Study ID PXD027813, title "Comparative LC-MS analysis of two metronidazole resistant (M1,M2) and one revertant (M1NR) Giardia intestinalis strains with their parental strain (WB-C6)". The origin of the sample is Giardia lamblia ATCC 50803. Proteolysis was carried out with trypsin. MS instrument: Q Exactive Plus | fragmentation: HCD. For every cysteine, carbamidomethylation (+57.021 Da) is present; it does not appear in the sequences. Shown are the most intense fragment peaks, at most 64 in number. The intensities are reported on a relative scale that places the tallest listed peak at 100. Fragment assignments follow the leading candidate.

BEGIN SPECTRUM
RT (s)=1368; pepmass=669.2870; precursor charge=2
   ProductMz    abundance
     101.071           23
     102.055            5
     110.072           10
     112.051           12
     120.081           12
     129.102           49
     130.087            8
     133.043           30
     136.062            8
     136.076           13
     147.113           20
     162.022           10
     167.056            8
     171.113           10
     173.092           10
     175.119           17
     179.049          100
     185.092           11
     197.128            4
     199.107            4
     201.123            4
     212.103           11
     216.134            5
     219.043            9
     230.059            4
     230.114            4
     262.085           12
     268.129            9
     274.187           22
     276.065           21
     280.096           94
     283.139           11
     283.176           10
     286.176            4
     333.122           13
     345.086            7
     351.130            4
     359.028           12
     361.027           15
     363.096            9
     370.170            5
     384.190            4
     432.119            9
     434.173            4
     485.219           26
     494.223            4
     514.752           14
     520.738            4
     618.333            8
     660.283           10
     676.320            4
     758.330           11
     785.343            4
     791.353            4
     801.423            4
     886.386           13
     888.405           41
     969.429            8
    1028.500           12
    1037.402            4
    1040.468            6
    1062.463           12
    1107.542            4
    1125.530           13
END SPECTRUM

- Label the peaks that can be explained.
  Q immonium (101.071), E immonium (102.055), C(cam) immonium (133.043), a2 (171.113), y1 (179.049), b2 (199.107), y2-H2O (262.085), y2 (280.096), int PGQ (283.139), y3-H2O (333.122), y3 (351.130), int PGQS (370.170), b4 (384.190), y4-H2O (434.173), parent-H2O²⁺ (660.283), b8 (758.330), b9 (886.386), b10-H2O (969.429), b11-H2O (1040.468)

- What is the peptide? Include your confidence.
  * TPGQSSAEQTATC, confident, 99%

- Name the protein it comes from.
  VSP AS8 (GL50803_0040591, A0A644F515, Giardia intestinalis), residues 169 to 181 (other genes whose proteins hold it: 2).

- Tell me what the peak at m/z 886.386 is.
  The signal at m/z 886.386 corresponds to b9, namely the first 9 residues (TPGQSSAEQ), charge 1+.

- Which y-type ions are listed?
  y1, y2 and y3.